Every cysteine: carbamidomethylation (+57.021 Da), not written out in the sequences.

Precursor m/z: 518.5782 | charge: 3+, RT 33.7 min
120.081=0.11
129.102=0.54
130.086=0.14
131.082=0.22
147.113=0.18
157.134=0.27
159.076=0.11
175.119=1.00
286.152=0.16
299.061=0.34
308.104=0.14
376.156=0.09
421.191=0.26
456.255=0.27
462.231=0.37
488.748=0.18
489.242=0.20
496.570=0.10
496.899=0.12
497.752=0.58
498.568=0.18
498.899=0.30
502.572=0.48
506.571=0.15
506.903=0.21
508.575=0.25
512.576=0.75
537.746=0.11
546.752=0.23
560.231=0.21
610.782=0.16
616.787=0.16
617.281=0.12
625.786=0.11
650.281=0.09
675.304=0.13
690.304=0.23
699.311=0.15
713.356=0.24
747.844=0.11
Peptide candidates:
#1 RVAEQELLDASER plus a calcium ion in place of two protons (+37.947 Da), site not determined | fairly confident
Neutral mass: 1552.713 Da
Ion assignments:
- b2-NH3(2+), 120.081
- internal-AS-CO, 131.082
- internal-AS, 159.076
- y1, 175.119
- y2-H2O, 286.152
- y5(2+), 308.104
- y7(2+), 421.191
- b4, 456.255
- y4, 462.231
- p-H2O(3+), 512.576
- b9-H2O(2+), 537.746
- b9(2+), 546.752
- b11-H2O(2+), 616.787
- b11-NH3(2+), 617.281
- b11(2+), 625.786
- b12(2+), 690.304
- y12(2+), 699.311
- b6, 713.356

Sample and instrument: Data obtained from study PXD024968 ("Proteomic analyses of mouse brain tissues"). The specimen is from Mus musculus. Digested with trypsin. The instrument was Q Exactive HF, and the fragmentation method was HCD.